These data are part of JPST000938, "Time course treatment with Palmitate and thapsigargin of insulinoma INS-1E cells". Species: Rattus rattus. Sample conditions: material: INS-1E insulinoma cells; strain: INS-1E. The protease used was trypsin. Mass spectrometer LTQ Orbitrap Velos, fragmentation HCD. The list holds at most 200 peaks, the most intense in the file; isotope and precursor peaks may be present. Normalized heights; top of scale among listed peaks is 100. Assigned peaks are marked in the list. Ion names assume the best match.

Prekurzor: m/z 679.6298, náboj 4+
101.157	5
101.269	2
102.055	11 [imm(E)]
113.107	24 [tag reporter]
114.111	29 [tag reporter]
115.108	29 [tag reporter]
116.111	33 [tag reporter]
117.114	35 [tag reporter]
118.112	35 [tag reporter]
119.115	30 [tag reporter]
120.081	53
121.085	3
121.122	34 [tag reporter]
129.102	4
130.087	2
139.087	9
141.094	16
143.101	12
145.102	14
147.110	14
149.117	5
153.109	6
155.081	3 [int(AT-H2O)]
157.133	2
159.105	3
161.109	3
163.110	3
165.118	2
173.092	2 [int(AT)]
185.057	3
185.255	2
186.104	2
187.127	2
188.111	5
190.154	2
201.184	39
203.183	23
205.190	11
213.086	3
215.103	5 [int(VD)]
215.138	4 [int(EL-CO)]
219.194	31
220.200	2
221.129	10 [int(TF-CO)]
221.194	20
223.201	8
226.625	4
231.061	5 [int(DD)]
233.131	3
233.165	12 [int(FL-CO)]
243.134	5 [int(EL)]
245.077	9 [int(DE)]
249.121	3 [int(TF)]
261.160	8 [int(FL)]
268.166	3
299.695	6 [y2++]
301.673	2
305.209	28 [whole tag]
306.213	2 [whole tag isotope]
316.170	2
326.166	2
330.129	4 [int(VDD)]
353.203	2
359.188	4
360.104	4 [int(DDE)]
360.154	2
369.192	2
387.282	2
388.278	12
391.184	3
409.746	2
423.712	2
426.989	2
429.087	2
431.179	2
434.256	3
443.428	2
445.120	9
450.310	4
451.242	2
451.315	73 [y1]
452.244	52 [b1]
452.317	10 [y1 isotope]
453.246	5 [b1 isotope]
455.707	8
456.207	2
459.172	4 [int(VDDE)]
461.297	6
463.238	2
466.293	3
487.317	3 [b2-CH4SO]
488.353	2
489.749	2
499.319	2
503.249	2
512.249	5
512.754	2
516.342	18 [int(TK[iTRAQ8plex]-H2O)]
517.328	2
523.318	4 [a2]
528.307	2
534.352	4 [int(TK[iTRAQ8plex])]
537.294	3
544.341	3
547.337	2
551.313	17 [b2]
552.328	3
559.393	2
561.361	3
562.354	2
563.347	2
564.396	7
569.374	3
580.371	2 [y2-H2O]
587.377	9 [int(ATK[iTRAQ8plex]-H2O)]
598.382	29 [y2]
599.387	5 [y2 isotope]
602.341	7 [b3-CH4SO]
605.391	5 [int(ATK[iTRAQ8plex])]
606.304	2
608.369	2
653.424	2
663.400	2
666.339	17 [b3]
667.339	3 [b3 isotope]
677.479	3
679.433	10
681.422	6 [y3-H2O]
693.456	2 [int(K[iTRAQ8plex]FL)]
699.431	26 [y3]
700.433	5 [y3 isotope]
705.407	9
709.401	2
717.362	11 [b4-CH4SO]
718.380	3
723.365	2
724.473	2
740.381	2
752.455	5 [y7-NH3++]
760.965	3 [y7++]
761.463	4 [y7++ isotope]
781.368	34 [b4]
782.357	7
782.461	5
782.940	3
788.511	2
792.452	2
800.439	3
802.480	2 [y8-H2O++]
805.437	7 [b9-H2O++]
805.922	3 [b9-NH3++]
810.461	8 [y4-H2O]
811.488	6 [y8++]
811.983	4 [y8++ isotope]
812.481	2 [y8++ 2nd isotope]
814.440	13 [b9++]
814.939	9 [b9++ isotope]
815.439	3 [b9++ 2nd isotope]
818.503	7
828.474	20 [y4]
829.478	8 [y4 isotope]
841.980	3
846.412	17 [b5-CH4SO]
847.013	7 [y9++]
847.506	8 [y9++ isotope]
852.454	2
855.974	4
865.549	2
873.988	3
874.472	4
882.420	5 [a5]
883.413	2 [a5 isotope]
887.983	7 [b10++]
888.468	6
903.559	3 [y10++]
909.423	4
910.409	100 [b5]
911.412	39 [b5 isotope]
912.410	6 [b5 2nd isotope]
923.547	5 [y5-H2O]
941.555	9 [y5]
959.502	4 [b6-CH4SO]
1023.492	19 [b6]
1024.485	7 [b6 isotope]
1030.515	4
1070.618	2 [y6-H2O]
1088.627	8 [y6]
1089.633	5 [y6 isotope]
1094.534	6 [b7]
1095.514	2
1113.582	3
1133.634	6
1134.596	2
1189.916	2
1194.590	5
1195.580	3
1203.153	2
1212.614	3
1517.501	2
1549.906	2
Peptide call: [iTRAQ8plex]-M[Oxidation]VDDELATK[iTRAQ8plex]FLETFK[iTRAQ8plex] 99%
Mods: an iTRAQ 8-plex tag on the N-terminus, oxidation on M1, an iTRAQ 8-plex tag on K9 and an iTRAQ 8-plex tag on K15; Chemical formula: C102[13C]21H199N26[15N]3O36S; Backbone bonds with an ion: 14 of 14; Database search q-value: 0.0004; Neutral mass: 2714.490 Da; Order not shown by the fragments: none